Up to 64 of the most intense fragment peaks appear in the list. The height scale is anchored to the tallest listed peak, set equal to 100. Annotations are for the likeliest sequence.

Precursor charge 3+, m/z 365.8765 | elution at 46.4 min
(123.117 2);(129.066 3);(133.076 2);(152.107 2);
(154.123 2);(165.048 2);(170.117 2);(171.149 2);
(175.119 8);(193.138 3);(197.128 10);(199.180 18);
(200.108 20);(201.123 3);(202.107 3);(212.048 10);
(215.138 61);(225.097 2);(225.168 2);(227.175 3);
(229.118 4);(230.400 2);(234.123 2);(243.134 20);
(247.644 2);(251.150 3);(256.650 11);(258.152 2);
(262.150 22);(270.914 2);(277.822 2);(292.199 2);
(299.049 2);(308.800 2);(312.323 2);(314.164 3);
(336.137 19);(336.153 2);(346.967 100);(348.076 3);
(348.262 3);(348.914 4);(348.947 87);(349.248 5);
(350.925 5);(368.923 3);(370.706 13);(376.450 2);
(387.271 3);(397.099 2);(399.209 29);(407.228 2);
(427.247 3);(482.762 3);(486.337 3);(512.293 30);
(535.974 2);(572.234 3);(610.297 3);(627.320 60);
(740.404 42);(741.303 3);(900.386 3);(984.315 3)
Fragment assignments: 175.12 (y1), 199.18 (internal IL-CO), 200.11 (y3^2), 201.12 (internal LD-CO), 215.14 (a2), 225.10 (internal HS), 227.18 (internal IL), 229.12 (internal LD), 243.13 (b2), 247.64 (y4-H2O^2), 251.15 (internal IH), 256.65 (y4^2), 262.15 (y2), 314.16 (y5^2), 370.71 (y6^2), 399.21 (y3), 427.25 (y7^2), 482.76 (y8-H2O^2), 512.29 (y4), 610.30 (y5-NH3), 627.32 (y5), 740.40 (y6)
ID: LEILDIHSR - high, 99%
Calculated monoisotopic mass: 1094.6084 Da; Protein: AAA family ATPase (THSYN_11765, A0A2K8U7N7)

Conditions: The sample material stems from Candidatus Thiodictyon syntrophicum str. Cad16. Experimental condition: strain: Cad16T; genome: GCA_002813775.1; material: cells from in situ dialysis bag culture; medium: autotrophic Pfennig's medium II; setting: Lake Cadagno chemocline, in situ. Protein digestion was performed with trypsin. The instrument was Q Exactive, and the fragmentation method was HCD.